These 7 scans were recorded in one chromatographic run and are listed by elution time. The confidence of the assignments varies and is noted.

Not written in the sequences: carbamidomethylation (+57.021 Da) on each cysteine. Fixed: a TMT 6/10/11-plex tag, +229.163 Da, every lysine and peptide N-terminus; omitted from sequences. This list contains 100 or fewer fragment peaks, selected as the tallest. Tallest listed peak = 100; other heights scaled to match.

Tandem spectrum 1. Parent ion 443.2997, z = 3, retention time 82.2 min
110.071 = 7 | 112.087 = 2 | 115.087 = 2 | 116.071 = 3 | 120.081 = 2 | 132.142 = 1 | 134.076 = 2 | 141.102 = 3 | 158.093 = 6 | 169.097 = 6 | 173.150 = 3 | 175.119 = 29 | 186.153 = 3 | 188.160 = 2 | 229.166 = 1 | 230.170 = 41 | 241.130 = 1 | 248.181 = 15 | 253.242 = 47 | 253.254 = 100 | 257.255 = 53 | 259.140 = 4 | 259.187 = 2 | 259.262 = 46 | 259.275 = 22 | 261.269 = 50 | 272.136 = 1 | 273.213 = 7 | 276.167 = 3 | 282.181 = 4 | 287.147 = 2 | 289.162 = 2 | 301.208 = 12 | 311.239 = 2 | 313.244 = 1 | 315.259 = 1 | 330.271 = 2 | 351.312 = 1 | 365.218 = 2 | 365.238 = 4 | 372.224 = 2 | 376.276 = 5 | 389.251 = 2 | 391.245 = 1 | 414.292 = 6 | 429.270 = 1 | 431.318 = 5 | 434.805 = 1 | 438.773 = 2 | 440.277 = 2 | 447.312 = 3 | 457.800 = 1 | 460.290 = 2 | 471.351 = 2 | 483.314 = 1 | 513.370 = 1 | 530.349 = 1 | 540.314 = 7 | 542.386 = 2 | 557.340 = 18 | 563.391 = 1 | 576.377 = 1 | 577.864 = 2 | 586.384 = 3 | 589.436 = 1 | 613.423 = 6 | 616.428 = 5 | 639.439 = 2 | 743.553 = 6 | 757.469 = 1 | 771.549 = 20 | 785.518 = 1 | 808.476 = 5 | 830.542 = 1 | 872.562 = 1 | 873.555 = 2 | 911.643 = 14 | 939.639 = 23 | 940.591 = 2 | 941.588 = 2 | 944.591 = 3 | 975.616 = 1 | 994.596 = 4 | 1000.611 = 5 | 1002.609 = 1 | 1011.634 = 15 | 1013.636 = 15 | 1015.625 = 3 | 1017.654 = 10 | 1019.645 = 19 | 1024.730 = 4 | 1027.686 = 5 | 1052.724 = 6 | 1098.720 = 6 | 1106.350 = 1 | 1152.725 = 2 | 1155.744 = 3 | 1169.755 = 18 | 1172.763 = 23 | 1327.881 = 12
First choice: ALKPALTR
Certainty: fairly confident, 90%
Molecular formula: C55[13C]8H112N14[15N]2O14 | Mass error: +1.5 ppm
Explained peaks:
| m/z | ion |
|---|---|
| 112.09 | immonium R-NH3 |
| 158.09 | y1-NH3 |
| 175.12 | y1 |
| 230.17 | tag ion |
| 259.14 | y2-NH3 |
| 273.21 | a1 |
| 276.17 | y2 |
| 301.21 | b1 |
| 372.22 | y3-NH3 |
| 389.25 | y3 |
| 414.29 | b2 |
| 434.81 | b4²⁺ |
| 457.80 | y6²⁺ |
| 460.29 | y4 |
| 540.31 | y5-NH3 |
| 557.34 | y5 |
| 743.55 | a3 |
| 771.55 | b3 |
| 911.64 | a5 |
| 939.64 | b5 |
| 1024.73 | a6 |
| 1027.69 | y7 |
| 1052.72 | b6 |
| 1327.88 | p |

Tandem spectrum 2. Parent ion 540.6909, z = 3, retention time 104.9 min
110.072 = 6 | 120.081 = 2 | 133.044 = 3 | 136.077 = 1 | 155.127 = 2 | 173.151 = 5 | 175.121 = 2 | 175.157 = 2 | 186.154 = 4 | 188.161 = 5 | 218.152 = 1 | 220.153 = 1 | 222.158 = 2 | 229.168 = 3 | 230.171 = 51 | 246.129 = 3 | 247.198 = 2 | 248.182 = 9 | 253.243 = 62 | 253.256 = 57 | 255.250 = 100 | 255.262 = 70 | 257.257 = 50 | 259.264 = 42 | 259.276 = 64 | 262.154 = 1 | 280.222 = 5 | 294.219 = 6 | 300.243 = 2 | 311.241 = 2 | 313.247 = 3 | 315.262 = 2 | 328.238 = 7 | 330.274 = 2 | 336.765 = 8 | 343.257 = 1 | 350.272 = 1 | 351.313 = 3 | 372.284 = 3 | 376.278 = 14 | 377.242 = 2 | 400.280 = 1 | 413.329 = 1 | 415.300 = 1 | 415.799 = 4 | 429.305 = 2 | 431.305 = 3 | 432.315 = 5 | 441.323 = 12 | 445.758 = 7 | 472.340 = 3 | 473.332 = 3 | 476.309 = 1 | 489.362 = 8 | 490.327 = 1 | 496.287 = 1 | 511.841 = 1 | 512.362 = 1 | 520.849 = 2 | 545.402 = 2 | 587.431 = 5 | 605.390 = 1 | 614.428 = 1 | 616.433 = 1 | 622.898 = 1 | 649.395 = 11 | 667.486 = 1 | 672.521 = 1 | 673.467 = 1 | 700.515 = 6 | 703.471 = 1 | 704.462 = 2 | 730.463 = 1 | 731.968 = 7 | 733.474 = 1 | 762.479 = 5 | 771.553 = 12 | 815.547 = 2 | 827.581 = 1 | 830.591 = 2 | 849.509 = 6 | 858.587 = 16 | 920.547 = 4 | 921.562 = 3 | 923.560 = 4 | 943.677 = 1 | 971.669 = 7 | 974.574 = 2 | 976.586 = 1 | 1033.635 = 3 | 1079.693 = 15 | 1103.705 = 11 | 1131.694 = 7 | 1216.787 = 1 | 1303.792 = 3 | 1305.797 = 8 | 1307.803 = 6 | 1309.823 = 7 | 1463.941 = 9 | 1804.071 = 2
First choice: KIASLCLK
Certainty: fairly confident, 90%
Molecular formula: C65[13C]12H137N14[15N]3O17S | Mass error: +5.9 ppm
Explained peaks:
| m/z | ion |
|---|---|
| 133.04 | immonium C(cam) |
| 230.17 | tag ion |
| 294.22 | b1²⁺ |
| 376.28 | y1 |
| 472.34 | y2-NH3 |
| 489.36 | y2 |
| 587.43 | b1 |
| 622.90 | b7²⁺ |
| 649.40 | y3 |
| 672.52 | a2 |
| 700.52 | b2 |
| 762.48 | y4 |
| 771.55 | b3 |
| 830.59 | a4 |
| 849.51 | y5 |
| 858.59 | b4 |
| 920.55 | y6 |
| 943.68 | a5 |
| 971.67 | b5 |
| 1033.64 | y7 |
| 1103.71 | a6 |
| 1131.69 | b6 |

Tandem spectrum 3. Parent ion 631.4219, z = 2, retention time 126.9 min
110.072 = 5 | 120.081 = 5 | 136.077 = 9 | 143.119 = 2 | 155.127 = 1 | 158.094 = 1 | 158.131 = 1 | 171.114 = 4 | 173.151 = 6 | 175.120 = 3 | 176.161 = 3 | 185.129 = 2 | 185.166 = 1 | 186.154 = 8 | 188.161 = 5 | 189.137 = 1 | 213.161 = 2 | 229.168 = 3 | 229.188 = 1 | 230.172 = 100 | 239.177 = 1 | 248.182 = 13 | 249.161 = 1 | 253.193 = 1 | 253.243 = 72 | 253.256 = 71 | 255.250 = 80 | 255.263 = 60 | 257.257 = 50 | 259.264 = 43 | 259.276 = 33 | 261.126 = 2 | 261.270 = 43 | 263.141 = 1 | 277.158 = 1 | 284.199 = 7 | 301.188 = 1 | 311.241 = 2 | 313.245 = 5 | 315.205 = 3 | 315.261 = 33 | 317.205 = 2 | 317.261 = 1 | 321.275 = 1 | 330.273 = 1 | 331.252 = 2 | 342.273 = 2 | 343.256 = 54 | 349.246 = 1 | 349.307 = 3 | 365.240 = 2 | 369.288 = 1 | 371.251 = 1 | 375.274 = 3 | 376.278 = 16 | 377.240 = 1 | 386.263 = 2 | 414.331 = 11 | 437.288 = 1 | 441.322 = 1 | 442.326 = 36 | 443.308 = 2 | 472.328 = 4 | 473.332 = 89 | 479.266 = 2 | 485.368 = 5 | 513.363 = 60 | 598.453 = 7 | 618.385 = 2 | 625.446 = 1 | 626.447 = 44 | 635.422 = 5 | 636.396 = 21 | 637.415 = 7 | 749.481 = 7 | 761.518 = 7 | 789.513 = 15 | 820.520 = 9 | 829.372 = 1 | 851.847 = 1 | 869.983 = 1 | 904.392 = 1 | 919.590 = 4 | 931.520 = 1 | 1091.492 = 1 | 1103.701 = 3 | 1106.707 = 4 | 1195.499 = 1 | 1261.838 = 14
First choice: LVALYPK
Certainty: confident, 98%
Molecular formula: C56[13C]8H106N10[15N]2O13 | Mass error: +6.4 ppm
Explained peaks:
| m/z | ion |
|---|---|
| 136.08 | immonium Y |
| 230.17 | tag ion |
| 284.20 | int VAL |
| 315.26 | a1 |
| 343.26 | b1 |
| 376.28 | y1 |
| 414.33 | a2 |
| 442.33 | b2 |
| 473.33 | y2 |
| 485.37 | a3 |
| 513.36 | b3 |
| 598.45 | a4 |
| 618.39 | y3-H2O |
| 626.45 | b4 |
| 636.40 | y3 |
| 749.48 | y4 |
| 761.52 | a5 |
| 789.51 | b5 |
| 820.52 | y5 |
| 919.59 | y6 |
| 1261.84 | p |

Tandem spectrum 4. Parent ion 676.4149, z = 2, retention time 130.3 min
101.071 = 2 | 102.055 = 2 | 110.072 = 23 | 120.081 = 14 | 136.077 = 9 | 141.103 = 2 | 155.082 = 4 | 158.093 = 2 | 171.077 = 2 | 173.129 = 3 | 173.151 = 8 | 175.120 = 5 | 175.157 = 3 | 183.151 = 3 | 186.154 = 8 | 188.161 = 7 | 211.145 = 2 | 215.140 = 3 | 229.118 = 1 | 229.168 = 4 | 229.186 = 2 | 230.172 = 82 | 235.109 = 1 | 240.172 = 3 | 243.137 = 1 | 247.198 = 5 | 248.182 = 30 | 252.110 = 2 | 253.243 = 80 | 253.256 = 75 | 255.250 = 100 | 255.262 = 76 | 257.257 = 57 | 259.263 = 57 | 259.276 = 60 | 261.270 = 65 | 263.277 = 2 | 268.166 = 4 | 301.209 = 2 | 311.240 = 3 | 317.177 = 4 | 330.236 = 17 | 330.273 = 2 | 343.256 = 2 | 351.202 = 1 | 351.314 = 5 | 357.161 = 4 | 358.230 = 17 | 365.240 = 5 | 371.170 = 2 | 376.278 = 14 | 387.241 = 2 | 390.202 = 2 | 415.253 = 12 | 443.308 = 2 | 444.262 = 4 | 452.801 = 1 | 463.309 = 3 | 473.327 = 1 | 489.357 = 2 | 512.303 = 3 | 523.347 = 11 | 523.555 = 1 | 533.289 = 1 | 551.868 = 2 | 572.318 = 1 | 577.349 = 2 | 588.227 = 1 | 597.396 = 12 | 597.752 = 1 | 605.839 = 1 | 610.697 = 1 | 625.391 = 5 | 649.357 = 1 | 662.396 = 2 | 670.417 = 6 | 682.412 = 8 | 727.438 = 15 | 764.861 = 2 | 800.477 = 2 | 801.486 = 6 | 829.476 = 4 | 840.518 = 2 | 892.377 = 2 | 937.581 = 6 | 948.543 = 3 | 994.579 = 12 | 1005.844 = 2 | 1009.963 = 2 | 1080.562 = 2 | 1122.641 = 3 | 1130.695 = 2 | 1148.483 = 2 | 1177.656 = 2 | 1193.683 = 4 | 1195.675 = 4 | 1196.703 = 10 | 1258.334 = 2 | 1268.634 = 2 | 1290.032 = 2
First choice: QGPIGFFK
Certainty: fairly confident, 90%
Molecular formula: C60[13C]8H104N12[15N]2O14 | Mass error: +6.4 ppm
Explained peaks:
| m/z | ion |
|---|---|
| 101.07 | immonium Q |
| 120.08 | immonium F |
| 230.17 | tag ion |
| 330.24 | a1 |
| 358.23 | b1 |
| 376.28 | y1 |
| 415.25 | b2 |
| 512.30 | b3 |
| 523.35 | y2 |
| 597.40 | a4 |
| 625.39 | b4 |
| 670.42 | y3 |
| 682.41 | b5 |
| 727.44 | y4 |
| 801.49 | a6 |
| 829.48 | b6 |
| 840.52 | y5 |
| 937.58 | y6 |

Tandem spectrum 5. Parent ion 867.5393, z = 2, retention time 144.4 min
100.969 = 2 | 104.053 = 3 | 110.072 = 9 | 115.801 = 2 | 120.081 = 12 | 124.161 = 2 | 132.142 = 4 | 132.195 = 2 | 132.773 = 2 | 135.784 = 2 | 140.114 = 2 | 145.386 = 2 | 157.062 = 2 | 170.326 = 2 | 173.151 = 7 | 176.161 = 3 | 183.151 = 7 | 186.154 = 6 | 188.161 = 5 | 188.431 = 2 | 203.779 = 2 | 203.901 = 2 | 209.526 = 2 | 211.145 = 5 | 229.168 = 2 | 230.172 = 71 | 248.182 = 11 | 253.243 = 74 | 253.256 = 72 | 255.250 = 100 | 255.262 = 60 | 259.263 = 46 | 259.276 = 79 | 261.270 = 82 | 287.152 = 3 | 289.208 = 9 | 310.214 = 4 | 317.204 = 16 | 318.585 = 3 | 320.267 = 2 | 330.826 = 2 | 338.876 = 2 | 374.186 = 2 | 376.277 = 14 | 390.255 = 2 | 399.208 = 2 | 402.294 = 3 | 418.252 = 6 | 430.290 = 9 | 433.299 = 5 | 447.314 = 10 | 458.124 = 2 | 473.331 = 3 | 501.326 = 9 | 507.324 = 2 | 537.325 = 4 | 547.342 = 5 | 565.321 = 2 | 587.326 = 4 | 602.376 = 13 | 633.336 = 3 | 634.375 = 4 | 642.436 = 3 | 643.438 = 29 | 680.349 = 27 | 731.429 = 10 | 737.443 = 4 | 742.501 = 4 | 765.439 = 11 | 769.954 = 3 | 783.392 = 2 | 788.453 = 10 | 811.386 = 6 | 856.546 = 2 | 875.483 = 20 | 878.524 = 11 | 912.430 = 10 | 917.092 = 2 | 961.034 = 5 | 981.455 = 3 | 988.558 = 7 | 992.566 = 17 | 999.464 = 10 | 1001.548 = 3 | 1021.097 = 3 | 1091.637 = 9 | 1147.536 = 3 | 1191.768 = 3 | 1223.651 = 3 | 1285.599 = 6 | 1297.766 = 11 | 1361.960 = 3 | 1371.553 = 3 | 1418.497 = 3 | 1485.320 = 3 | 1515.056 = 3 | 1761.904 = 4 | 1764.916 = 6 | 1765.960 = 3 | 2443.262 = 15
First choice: SLATYLNVPVAK
Certainty: confident, 99%
Molecular formula: C75[13C]8H138N16[15N]2O21 | Mass error: +8.5 ppm
Explained peaks:
| m/z | ion |
|---|---|
| 230.17 | tag ion |
| 289.21 | a1 |
| 317.20 | b1 |
| 376.28 | y1 |
| 402.29 | a2 |
| 430.29 | b2 |
| 447.31 | y2 |
| 473.33 | a3 |
| 501.33 | b3 |
| 602.38 | b4 |
| 643.44 | y4 |
| 737.44 | a5 |
| 742.50 | y5 |
| 765.44 | b5 |
| 856.55 | y6 |
| 878.52 | b6 |
| 992.57 | b7 |
| 1091.64 | b8 |

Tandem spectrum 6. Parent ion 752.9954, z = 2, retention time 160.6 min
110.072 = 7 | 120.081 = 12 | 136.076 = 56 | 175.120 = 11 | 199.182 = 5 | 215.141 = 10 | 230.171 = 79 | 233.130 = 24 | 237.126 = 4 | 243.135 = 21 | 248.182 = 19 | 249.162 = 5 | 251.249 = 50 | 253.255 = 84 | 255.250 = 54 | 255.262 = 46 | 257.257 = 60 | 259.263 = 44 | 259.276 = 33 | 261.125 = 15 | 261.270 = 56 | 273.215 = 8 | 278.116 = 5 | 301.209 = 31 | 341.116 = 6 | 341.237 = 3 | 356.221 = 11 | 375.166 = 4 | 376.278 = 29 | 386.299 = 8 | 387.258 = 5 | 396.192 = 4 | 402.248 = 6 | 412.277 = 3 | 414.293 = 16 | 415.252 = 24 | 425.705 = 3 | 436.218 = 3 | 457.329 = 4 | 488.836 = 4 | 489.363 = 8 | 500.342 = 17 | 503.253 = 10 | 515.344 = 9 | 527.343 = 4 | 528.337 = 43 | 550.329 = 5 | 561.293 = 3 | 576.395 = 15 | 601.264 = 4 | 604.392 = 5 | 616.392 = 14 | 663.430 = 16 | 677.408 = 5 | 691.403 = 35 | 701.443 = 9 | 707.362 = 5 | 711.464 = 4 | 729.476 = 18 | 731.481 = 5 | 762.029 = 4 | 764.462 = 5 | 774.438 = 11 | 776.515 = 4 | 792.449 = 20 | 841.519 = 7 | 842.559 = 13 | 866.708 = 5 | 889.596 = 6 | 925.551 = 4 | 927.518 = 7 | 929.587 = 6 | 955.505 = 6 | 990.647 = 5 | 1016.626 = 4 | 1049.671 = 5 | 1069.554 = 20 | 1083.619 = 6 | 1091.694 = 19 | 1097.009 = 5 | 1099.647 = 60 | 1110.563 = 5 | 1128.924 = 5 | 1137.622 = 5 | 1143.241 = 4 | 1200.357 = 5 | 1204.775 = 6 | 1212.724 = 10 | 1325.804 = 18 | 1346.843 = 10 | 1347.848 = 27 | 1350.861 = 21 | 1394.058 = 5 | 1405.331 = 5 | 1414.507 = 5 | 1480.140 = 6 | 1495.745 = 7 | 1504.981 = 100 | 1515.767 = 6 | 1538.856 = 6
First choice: AITTLISSLK
Certainty: confident, 99%
Molecular formula: C63[13C]8H127N13[15N]2O19 | Mass error: +8.0 ppm
Explained peaks:
| m/z | ion |
|---|---|
| 230.17 | tag ion |
| 273.22 | a1 |
| 301.21 | b1 |
| 376.28 | y1 |
| 386.30 | a2 |
| 414.29 | b2 |
| 489.36 | y2 |
| 515.34 | b3 |
| 576.40 | y3 |
| 616.39 | b4 |
| 663.43 | y4 |
| 711.46 | b5-H2O |
| 729.48 | b5 |
| 776.52 | y5 |
| 842.56 | b6 |
| 889.60 | y6 |
| 929.59 | b7 |
| 990.65 | y7 |
| 1016.63 | b8 |
| 1091.69 | y8 |
| 1204.78 | y9 |
| 1504.98 | p |
Likely also present: GQLYTYNPYIEIIIPNKENIR (4+, m/z 753.18): y1 175.12, y3 402.25, b2 415.25, b3 528.34, b4 691.40, b5 792.45, b7 1069.55, y7 1099.65

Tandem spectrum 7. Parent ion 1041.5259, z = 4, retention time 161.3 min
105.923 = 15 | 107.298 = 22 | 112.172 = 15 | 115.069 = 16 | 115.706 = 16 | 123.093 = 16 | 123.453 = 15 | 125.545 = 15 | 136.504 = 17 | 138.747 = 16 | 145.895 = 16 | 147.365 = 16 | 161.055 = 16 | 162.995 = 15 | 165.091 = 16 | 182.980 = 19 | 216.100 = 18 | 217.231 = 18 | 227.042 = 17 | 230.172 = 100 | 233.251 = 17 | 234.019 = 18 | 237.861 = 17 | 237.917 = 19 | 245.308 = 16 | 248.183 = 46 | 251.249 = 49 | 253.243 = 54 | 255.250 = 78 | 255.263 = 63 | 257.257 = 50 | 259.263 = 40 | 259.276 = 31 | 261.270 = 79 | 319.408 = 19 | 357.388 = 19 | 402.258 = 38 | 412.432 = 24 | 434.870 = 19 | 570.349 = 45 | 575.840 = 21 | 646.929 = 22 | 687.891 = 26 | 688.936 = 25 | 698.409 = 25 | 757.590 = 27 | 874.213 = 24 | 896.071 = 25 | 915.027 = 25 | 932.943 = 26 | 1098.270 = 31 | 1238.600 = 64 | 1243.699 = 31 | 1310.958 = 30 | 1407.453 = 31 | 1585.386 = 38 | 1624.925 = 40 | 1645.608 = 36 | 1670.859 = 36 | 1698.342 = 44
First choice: ATPAQPTLTGPTSITAGTTGSWTCISHGAFPLQTMSMR
Certainty: tentative, 60%
Explained peaks:
| m/z | ion |
|---|---|
| 230.17 | tag ion |
| 402.26 | b2 |
| 570.35 | b4 |
| 698.41 | b5 |
| 1238.60 | y11 |

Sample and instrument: The sample was obtained from Mytilus galloprovincialis. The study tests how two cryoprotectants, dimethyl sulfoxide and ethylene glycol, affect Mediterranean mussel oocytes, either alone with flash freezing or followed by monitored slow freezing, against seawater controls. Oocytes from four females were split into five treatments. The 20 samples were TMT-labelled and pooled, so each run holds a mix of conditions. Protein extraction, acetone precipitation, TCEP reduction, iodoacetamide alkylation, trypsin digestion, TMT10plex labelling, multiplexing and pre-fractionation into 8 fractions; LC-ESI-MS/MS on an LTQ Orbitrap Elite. Sample conditions: material: oocytes; multiplexed conditions: seawater control, DMSO 1.5 M, ethylene glycol 1.5 M, each cryoprotectant with flash freezing or monitored slow freezing; fraction: 8. The protease used was trypsin. Which instrument? LTQ Orbitrap Elite.